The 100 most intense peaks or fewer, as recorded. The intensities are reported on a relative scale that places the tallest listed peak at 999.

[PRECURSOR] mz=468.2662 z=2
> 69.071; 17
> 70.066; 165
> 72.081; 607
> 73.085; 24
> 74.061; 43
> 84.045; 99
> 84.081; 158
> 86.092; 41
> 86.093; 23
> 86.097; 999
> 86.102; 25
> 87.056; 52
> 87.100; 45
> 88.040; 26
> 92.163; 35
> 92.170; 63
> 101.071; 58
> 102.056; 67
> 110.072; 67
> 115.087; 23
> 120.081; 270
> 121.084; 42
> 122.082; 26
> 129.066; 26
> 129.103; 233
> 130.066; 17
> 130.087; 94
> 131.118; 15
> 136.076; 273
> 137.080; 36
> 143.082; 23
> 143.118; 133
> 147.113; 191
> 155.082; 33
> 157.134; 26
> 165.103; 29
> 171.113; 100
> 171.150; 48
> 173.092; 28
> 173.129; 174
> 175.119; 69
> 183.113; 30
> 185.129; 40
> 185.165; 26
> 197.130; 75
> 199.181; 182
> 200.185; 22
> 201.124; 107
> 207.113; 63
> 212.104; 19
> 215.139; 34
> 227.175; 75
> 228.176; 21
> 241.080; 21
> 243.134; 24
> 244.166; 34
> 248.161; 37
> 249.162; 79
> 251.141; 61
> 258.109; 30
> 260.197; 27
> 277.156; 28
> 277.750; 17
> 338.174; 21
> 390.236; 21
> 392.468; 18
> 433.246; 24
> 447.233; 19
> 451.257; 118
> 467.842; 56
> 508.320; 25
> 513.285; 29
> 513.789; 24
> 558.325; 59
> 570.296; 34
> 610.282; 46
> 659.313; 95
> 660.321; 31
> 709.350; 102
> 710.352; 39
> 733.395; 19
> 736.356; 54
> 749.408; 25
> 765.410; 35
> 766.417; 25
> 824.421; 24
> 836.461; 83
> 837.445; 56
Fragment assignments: 147.113 y1 +K, 260.197 y2 +I, 508.320 y4 +TF, 765.410 y6 +EQ, 836.461 y7 +A, 171.113 b2 +VA, 129.103 y1-H2O, 130.087 y1-NH3, 390.236 y3-NH3, 659.313 b6-NH3, 143.118 a2, 258.109 internal-EQ, 72.081 Imm-V, 74.061 Imm-T, 84.045 Imm-E-H2O, 84.081 Imm-K-NH3, 86.097 Imm-L/I, 101.071 Imm-Q, 102.056 Imm-E, 120.081 Imm-F, 73.085 Imm-V+i, 87.100 Imm-L/I+i, 121.084 Imm-F+i, 660.321 b6-NH3+i, 766.417 y6+i
Assignment: VAEQTFIK, 0.95
PTMs: none
Precursor mass error: +5.8 ppm
Explained intensity: 53%
Bonds covered: 5 of 7
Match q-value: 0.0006
Observed mass: 934.518 Da
Order not fixed by the main ion series: E3-Q4, T5-F6

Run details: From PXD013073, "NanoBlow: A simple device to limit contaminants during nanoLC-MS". Organism(s): Mus musculus. The sample: material: brain tryptic digest; dose: 100 ng peptide injected. Digestion of the proteins employed trypsin. Recorded with HCD fragmentation (instrument: Q Exactive).